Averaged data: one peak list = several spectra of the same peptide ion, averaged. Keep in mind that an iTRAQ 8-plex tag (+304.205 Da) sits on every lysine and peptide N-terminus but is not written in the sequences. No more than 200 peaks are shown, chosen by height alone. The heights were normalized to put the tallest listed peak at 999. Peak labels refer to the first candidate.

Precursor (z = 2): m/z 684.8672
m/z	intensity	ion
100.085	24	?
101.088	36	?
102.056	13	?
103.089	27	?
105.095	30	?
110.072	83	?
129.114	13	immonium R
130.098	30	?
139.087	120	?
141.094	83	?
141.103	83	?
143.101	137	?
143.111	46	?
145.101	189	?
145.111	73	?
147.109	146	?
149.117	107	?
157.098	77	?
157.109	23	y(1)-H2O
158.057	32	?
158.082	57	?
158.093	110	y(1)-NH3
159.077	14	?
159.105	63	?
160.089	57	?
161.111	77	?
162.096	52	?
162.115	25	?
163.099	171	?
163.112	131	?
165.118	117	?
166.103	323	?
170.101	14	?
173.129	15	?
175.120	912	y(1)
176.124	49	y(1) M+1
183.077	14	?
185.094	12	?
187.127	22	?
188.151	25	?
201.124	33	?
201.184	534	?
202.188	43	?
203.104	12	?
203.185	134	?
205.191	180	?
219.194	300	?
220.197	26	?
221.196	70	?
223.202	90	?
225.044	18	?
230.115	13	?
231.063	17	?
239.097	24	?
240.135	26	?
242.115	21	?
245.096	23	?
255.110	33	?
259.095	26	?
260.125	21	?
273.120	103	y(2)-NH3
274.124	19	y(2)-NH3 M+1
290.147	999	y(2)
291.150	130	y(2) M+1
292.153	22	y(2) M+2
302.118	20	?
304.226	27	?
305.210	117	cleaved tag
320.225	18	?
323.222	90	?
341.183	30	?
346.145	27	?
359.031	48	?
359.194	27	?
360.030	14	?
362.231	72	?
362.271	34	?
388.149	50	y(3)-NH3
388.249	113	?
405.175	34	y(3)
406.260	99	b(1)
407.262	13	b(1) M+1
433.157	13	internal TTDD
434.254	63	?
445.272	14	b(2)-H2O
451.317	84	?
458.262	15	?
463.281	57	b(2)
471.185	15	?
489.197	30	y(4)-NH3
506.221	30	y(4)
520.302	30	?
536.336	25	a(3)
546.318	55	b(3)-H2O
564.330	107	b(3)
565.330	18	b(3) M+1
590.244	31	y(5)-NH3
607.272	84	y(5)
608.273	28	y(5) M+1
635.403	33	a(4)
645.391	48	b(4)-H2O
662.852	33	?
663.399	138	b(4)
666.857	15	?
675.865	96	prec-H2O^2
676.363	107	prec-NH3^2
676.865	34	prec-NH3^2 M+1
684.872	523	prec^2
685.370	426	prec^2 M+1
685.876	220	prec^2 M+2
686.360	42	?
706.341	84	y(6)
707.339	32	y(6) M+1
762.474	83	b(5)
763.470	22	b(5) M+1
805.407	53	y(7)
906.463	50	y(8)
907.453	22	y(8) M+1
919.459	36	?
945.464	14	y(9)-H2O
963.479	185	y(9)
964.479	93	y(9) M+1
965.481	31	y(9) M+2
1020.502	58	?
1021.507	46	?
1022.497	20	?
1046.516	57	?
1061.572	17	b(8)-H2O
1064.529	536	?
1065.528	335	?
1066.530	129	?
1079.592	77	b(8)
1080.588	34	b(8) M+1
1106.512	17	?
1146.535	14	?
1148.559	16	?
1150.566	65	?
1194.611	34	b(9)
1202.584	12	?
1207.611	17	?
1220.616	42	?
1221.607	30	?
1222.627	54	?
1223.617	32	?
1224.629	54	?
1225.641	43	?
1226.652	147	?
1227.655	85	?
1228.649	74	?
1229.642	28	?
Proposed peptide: TGTVVTTDDR 99%
Mods: only the fixed ones | Formula: C49[13C]7H97N16[15N]O22 | Share of listed intensity explained: 45% | From protein: AMP nucleosidase (amn, P0AE12) | Protein positions: 372-381 | Order not fixed by the main ion series: none

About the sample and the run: organism=Escherichia coli. Note that fragmentation was by HCD.